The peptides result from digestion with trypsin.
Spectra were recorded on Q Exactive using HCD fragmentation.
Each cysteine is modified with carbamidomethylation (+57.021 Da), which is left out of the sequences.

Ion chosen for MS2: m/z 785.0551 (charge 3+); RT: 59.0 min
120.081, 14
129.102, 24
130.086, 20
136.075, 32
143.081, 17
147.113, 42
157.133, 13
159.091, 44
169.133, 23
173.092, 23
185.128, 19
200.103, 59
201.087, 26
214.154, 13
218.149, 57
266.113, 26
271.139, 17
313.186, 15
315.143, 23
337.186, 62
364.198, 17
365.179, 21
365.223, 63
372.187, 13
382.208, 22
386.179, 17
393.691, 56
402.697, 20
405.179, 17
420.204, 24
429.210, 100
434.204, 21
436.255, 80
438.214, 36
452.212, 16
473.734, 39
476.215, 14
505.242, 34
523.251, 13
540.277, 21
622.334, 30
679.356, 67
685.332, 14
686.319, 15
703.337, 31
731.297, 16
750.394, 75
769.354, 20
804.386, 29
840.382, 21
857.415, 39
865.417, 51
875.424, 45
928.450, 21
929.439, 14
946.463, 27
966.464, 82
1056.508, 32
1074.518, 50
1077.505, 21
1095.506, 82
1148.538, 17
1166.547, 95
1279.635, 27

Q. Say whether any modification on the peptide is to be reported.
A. No, there is none to report.

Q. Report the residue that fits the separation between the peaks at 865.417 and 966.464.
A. The spacing of 101.047 matches threonine (T), whose residue mass is 101.048.

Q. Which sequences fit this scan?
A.
1. QGPVSAYTAAQLAETDAGWAFAK 99%

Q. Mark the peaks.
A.
- 147.113: y_1
- 218.149: y_2
- 436.255: y_4
- 622.334: y_5
- 679.356: y_6
- 750.394: y_7
- 865.417: y_8
- 966.464: y_9
- 1095.506: y_10
- 1166.547: y_11
- 1279.635: y_12
- 382.208: b_4
- 540.277: b_6
- 703.337: b_7
- 804.386: b_8
- 875.424: b_9
- 946.463: b_10
- 1074.518: b_11
- 129.102: y_1-H2O
- 130.086: y_1-NH3
- 1077.505: y_10-H2O
- 1148.538: y_11-H2O
- 266.113: b_3-NH3
- 364.198: b_4-H2O
- 365.179: b_4-NH3
- 452.212: b_5-NH3
- 523.251: b_6-NH3
- 685.332: b_7-H2O
- 686.319: b_7-NH3
- 857.415: b_9-H2O
- 928.450: b_10-H2O
- 929.439: b_10-NH3
- 1056.508: b_11-H2O
- 143.081: internal AA
- 157.133: internal LA-CO
- 173.092: internal TA
- 185.128: internal LA
- 200.103: internal AQ
- 201.087: internal AE
- 271.139: internal AAQ
- 313.186: internal AQL
- 315.143: internal AGW
- 372.187: internal TAAQ
- 386.179: internal AGWA
- 120.081: imm(F)
- 136.075: imm(Y)
- 159.091: imm(W)

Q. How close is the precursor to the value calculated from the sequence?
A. Calc. m/z 785.0535, error +2.1 ppm.

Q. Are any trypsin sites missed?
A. No, none.

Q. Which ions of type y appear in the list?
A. y1, y2, y4, y5, y6, y7, y8, y9, y10, y11 and y12.

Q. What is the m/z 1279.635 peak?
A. m/z 1279.635 is labelled y_12, which refers to the last 12 residues (LAETDAGWAFAK), charge 1+.